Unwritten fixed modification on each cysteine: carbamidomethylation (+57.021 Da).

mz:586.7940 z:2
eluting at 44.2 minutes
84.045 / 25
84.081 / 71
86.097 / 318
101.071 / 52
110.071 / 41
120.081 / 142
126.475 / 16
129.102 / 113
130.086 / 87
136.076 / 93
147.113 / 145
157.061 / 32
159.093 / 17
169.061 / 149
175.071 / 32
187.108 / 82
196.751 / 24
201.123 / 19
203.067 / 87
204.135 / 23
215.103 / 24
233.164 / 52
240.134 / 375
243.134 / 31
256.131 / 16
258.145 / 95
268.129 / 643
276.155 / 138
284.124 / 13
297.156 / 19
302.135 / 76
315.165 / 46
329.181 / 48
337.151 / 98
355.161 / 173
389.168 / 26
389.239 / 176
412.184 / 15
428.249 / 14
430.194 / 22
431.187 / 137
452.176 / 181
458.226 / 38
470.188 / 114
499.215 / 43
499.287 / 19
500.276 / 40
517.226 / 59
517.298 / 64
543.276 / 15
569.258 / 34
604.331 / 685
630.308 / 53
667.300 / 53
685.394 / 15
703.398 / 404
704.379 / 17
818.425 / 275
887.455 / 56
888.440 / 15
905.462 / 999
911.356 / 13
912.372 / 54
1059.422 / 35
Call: AN[Ammonia-loss]VSDVSQIEK
Conf.: moderate
Close rivals: nothing close
Precursor neutral mass: 1171.573 Da
Explained peaks:
84.045 / 25 <immonium E-H2O>
84.081 / 71 <immonium K-NH3>
86.097 / 318 <immonium L/I>
101.071 / 52 <immonium Q>
110.071 / 41 <unassigned>
120.081 / 142 <unassigned>
126.475 / 16 <unassigned>
129.102 / 113 <y1-H2O+>
130.086 / 87 <y1-NH3+>
136.076 / 93 <unassigned>
147.113 / 145 <y1+>
157.061 / 32 <unassigned>
159.093 / 17 <unassigned>
169.061 / 149 <b2+>
175.071 / 32 <int SD-CO>
187.108 / 82 <int VS>
196.751 / 24 <unassigned>
201.123 / 19 <unassigned>
203.067 / 87 <int SD>
204.135 / 23 <unassigned>
215.103 / 24 <int DV>
233.164 / 52 <unassigned>
240.134 / 375 <a3+>
243.134 / 31 <int IE>
256.131 / 16 <unassigned>
258.145 / 95 <y2-H2O+>
268.129 / 643 <b3+>
276.155 / 138 <y2+>
284.124 / 13 <int N[Ammonia-loss]VS>
297.156 / 19 <int VSQ-H2O>
302.135 / 76 <int VSD>
315.165 / 46 <int VSQ>
329.181 / 48 <int SQI>
337.151 / 98 <b4-H2O+>
355.161 / 173 <b4+>
389.168 / 26 <int SDVS>
389.239 / 176 <y3+>
412.184 / 15 <unassigned>
428.249 / 14 <int VSQI>
430.194 / 22 <int DVSQ>
431.187 / 137 <unassigned>
452.176 / 181 <b5-H2O+>
458.226 / 38 <int SQIE>
470.188 / 114 <b5+>
499.215 / 43 <unassigned>
499.287 / 19 <y4-H2O+>
500.276 / 40 <y4-NH3+>
517.226 / 59 <unassigned>
517.298 / 64 <y4+>
543.276 / 15 <unassigned>
569.258 / 34 <b6+>
604.331 / 685 <y5+>
630.308 / 53 <unassigned>
667.300 / 53 <unassigned>
685.394 / 15 <y6-H2O+>
703.398 / 404 <y6+>
704.379 / 17 <unassigned>
818.425 / 275 <y7+>
887.455 / 56 <y8-H2O+>
888.440 / 15 <unassigned>
905.462 / 999 <y8+>
911.356 / 13 <unassigned>
912.372 / 54 <unassigned>
1059.422 / 35 <unassigned>

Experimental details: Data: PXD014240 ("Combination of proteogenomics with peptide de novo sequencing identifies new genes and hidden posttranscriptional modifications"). The biological material was derived from Sordaria macrospora. Sample details: strain: R19027 (wild type); genotype: wild type; genome: PRJNA391581; material: mycelium; time: 7 days; medium: BMM liquid medium; method: trypsin digestion, pH 8. Proteins were proteolysed with trypsin.